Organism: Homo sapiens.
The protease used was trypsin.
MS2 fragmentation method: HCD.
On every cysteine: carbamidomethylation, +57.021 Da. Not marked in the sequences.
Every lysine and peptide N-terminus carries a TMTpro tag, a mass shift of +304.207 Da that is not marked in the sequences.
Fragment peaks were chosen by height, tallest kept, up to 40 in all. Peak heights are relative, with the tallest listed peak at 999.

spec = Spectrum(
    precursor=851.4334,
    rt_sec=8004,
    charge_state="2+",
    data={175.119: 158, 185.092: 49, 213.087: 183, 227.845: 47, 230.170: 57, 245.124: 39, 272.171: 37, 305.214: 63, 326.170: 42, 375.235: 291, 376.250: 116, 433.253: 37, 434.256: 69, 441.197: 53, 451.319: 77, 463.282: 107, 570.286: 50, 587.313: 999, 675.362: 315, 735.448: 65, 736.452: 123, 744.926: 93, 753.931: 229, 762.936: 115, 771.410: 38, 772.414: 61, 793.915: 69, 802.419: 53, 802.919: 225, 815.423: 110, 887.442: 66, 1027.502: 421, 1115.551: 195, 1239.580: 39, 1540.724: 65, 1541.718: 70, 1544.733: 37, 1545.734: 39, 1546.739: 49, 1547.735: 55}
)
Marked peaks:
175.119,y1
375.235,y3
587.313,y5
815.423,y7
1027.502,y9
1239.580,y11
376.250,b1
463.282,b2
675.362,b4
772.414,b5
887.442,b6
1115.551,b8
245.124,y2-NH3
570.286,y5-NH3
185.092,internal-SP
213.087,internal-PD
326.170,internal-PDL
441.197,internal-DPDL
305.214,whole tag
Best candidate: ASPDPDLDPDLSR
Confidence: 99%
PTMs: only the fixed ones
Monoisotopic mass: 1700.8542 Da
Intensity explained: 67%
Species: Homo sapiens
Measured neutral mass: 1700.852 Da
Order not shown by the fragments: P3-D4, L7-D8, P9-D10, L11-S12